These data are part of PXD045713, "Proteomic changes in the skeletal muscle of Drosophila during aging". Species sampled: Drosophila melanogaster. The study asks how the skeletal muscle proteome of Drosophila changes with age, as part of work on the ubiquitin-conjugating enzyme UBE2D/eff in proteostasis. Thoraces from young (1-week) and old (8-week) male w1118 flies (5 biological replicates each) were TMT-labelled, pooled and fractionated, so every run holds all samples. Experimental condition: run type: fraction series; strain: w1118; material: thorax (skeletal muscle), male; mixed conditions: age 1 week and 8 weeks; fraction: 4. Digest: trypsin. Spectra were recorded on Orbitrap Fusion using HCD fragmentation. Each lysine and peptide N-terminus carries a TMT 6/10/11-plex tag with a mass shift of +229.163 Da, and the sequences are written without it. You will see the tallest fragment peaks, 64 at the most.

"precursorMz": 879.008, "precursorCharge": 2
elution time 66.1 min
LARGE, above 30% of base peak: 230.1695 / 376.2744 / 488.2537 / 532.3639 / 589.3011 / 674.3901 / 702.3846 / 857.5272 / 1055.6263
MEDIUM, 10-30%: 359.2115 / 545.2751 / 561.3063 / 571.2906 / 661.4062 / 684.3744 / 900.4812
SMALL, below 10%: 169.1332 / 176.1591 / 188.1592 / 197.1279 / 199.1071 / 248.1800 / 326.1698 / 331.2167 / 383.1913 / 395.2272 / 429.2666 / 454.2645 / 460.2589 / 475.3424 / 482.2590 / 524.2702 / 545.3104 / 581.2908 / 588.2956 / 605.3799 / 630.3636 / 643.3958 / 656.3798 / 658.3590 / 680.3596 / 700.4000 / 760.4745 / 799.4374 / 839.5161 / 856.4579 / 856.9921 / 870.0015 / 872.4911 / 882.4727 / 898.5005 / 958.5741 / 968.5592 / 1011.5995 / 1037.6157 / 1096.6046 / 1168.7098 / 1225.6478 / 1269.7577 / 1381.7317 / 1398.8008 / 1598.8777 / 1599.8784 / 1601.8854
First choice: EETIPTPVEGVK
Assignment confidence: very strong, 99%
Formula: C73[13C]8H135N15[15N]2O25 | Matched intensity: 89% | Cleavages seen: 11 of 11 | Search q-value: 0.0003 | Protein match: Phosphoenolpyruvate carboxykinase [GTP] (Pepck1, P20007) | Species: Drosophila melanogaster | Observed mass: 1756.001 Da | Order not fixed by the main ion series: none
Fragment assignments: {"int(PV-CO)": 169.1332, "int(PV)": 197.1279, "int(PT)": 199.1071, "whole tag": 230.1695, "int(PVE)": 326.1698, "a(1)": 331.2167, "b(1)": 359.2115, "y(1)": 376.2744, "int(PVEG)": 383.1913, "int(PTPV)": 395.2272, "y(6)^2": 429.2666, "a(2)": 460.2589, "y(2)": 475.3424, "int(PVEGV)": 482.2590, "b(2)": 488.2537, "int(PTPVE)": 524.2702, "y(3)": 532.3639, "a(3)": 561.3063, "b(3)-H2O": 571.2906, "int(PTPVEG)": 581.2908, "b(3)": 589.3011, "y(4)-H2O": 643.3958, "y(4)": 661.4062, "a(4)": 674.3901, "b(4)-H2O": 684.3744, "b(4)": 702.3846, "y(5)": 760.4745, "b(5)": 799.4374, "y(6)-H2O": 839.5161, "y(6)": 857.5272, "precursor-H2O^2": 870.0015, "a(6)": 872.4911, "b(6)-H2O": 882.4727, "b(6)": 900.4812, "y(7)": 958.5741, "y(8)-H2O": 1037.6157, "y(8)": 1055.6263, "b(8)": 1096.6046, "y(9)": 1168.7098, "b(9)": 1225.6478, "y(10)": 1269.7577, "b(11)": 1381.7317, "y(11)": 1398.8008}